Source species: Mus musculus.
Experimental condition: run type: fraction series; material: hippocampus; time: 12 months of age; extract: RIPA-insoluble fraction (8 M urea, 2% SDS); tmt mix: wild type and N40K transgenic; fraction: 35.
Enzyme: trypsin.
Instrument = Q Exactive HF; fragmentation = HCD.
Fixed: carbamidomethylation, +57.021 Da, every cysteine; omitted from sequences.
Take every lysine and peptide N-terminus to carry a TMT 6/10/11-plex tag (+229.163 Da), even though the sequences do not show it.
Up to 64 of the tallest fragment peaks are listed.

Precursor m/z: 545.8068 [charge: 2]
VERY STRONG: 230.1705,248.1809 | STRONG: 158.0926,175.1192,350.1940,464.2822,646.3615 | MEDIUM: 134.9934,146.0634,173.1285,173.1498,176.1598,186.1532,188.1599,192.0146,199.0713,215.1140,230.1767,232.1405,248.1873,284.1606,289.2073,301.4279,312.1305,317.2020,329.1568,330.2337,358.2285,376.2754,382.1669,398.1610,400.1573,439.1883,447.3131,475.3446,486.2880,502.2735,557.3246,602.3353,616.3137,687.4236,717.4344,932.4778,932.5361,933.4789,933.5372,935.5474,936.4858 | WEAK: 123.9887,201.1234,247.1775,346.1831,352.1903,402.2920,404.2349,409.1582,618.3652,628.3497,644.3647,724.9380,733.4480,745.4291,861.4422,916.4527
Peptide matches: {"SLDTVNGR": 0.98}
Mods: only the fixed ones; Chemical formula: C42[13C]4H80N13[15N]O16; Monoisotopic mass: 1089.5981 Da; Intensity explained: 32%; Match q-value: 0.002; From protein: Inositol polyphosphate-4-phosphatase type I A (Inpp4a, D3Z230); Protein positions: 186-193; Protein's organism: Mus musculus
Annotated peaks:
y1-NH3	158.0926
y1	175.1192
y2-NH3	215.1140
cleaved tag	230.1705
y2	232.1405
a1	289.2073
b1	317.2020
y3-NH3	329.1568
y3	346.1831
a2	402.2920
a4	618.3652
b4-H2O	628.3497
b4	646.3615
a5	717.4344
b5	745.4291